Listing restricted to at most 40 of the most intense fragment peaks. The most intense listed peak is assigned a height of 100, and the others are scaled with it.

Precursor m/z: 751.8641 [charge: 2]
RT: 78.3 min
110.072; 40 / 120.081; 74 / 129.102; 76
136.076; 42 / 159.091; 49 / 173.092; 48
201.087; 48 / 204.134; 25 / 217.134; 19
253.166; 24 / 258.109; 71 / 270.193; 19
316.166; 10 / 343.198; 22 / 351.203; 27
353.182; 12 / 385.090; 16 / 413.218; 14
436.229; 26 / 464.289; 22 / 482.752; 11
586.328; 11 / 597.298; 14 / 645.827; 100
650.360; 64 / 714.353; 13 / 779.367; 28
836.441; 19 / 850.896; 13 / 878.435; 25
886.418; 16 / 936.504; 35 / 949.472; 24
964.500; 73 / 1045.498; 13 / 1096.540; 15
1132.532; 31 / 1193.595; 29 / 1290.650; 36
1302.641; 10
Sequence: AEGLSCDYTVLFGK
Confidence: 0.99
Modifications: none
Explained intensity: 40%
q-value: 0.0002
Source protein: DNA oxidative demethylase ALKBH2 (Alkbh2, Q6P6J4)
Position in protein: 40-53
Organism: Mus musculus
Annotated peaks:
110.072; 40 <?> / 120.081; 74 <Imm-F> / 129.102; 76 <y1-H2O>
136.076; 42 <Imm-Y> / 159.091; 49 <?> / 173.092; 48 <a2>
201.087; 48 <b2> / 204.134; 25 <y2> / 217.134; 19 <?>
253.166; 24 <?> / 258.109; 71 <b3> / 270.193; 19 <?>
316.166; 10 <?> / 343.198; 22 <?> / 351.203; 27 <y3>
353.182; 12 <b4-H2O> / 385.090; 16 <?> / 413.218; 14 <?>
436.229; 26 <?> / 464.289; 22 <y4> / 482.752; 11 <?>
586.328; 11 <?> / 597.298; 14 <?> / 645.827; 100 <?>
650.360; 64 <?> / 714.353; 13 <?> / 779.367; 28 <?>
836.441; 19 <?> / 850.896; 13 <?> / 878.435; 25 <?>
886.418; 16 <?> / 936.504; 35 <?> / 949.472; 24 <?>
964.500; 73 <?> / 1045.498; 13 <y9> / 1096.540; 15 <?>
1132.532; 31 <y10> / 1193.595; 29 <?> / 1290.650; 36 <?>
1302.641; 10 <y12>

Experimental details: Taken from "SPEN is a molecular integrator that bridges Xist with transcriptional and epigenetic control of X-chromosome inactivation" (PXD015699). Source species: Mus musculus. Experimental condition: material: nuclear extract; extract: GFP-trap immunoprecipitate. enzyme=trypsin. Mass spectrometer: Q Exactive HF-X. Fragmentation method: HCD.